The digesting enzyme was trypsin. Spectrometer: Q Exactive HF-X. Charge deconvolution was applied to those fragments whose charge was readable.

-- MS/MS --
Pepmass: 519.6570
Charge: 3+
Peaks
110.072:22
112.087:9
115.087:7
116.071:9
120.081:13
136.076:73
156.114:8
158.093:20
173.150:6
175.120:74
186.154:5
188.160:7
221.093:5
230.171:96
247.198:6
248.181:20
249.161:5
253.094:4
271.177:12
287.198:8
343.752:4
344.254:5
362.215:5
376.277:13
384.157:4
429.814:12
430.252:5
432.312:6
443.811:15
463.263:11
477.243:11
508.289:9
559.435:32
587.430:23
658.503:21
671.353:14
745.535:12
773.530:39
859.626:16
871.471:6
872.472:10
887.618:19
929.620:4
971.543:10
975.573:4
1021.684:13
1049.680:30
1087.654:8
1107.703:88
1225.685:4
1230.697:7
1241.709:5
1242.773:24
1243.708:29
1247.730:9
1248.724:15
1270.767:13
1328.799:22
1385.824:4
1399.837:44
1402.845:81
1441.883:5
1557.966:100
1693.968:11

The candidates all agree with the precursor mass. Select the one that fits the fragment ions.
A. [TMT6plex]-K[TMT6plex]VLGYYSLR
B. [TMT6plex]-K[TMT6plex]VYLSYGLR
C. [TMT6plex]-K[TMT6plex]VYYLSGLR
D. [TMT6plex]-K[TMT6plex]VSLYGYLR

D, that is, [TMT6plex]-K[TMT6plex]VSLYGYLR. Per candidate, the matched b and y ions number 4 for A, 6 for B, 4 for C and 9 for D.

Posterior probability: 99%
Peak identities: {"immonium R-NH3": 112.087, "immonium Y": 136.076, "y1-NH3": 158.093, "y1": 175.120, "whole tag": 230.171, "y2-NH3": 271.177, "b2²⁺": 343.752, "int(YGY)": 384.157, "b4²⁺": 443.811, "y4": 508.289, "a1": 559.435, "b1": 587.430, "a2": 658.503, "y5": 671.353, "a3": 745.535, "b3": 773.530, "y7": 871.471, "a5": 1021.684, "b5": 1049.680}